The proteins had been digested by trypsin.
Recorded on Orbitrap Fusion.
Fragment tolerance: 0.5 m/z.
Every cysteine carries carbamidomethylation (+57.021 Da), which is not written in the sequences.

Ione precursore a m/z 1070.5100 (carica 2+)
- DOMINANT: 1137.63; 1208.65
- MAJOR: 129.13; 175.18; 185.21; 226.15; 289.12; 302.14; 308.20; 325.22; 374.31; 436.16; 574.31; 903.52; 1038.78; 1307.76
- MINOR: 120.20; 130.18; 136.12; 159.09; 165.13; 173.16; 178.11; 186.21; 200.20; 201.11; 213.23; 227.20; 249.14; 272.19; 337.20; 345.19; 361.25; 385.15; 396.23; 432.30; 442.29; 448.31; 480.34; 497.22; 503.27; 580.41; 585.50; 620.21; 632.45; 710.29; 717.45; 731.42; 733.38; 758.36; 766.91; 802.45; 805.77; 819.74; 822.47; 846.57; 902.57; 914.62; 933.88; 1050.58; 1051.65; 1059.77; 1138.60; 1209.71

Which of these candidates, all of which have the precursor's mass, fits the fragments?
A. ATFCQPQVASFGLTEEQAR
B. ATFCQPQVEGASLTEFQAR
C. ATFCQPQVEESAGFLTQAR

Answer: A

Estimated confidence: 99%
Identified fragments: y11 1208.65, y10 1137.63, y1 175.18, y8 903.52, b3-H2O 302.14, y12 1307.76, y3 374.31, y6 733.38, y11 M+1 1209.71, b4 480.34, y9 1050.58, y10 M+1 1138.60, y7 846.57, immonium F 120.20, y4 503.27, y5 632.45, b2 173.16, y14++ 766.91, a5 580.41, y9 M+1 1051.65